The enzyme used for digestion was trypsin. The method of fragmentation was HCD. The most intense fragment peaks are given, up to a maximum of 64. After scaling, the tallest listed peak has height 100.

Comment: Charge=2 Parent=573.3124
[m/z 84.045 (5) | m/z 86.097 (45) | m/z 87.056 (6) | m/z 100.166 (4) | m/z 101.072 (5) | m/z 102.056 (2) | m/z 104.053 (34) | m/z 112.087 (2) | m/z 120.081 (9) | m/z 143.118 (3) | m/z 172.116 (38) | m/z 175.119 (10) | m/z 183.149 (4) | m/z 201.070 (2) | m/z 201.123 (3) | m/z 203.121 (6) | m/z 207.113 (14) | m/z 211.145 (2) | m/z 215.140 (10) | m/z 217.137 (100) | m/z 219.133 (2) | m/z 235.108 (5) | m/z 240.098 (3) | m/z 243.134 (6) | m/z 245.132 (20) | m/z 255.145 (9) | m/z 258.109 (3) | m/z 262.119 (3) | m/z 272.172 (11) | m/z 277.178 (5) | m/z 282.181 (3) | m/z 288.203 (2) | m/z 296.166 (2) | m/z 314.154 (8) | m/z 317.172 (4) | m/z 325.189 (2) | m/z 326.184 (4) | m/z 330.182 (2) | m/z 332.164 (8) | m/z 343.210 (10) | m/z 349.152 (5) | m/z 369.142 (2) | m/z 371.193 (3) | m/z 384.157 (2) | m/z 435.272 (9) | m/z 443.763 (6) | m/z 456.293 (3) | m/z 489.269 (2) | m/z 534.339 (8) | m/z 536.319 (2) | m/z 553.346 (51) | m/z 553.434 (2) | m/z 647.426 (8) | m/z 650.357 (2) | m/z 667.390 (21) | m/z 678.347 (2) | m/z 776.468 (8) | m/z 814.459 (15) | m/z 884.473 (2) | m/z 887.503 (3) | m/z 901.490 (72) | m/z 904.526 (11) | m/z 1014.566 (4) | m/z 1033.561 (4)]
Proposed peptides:
  MISFNPIAPR - 99%
Mods: none
Elemental formula: C52H84N14O13S
Calculated mass: 1144.6063 Da
Mass error: +3.4 ppm
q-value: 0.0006
Specificity: one end was not made by the enzyme
Stretches of unproven order: none
Identified fragments: 175.119: y1; 272.172: y2; 343.210: y3; 456.293: y4; 553.346: y5; 277.178: y5(2+); 667.390: y6; 814.459: y7; 901.490: y8; 1014.566: y9; 245.132: b2; 332.164: b3; 255.145: y2-NH3; 326.184: y3-NH3; 536.319: y5-NH3; 650.357: y6-NH3; 314.154: b3-H2O; 217.137: a2; 183.149: int. PI-CO; 201.123: int. IS; 207.113: int. SF-CO; 211.145: int. PI; 235.108: int. SF; 262.119: int. FN; 282.181: int. PIA; 325.189: int. NPI; 349.152: int. SFN; 86.097: imm(L/I); 87.056: imm(N); 104.053: imm(M); 112.087: imm(R-NH3); 120.081: imm(F)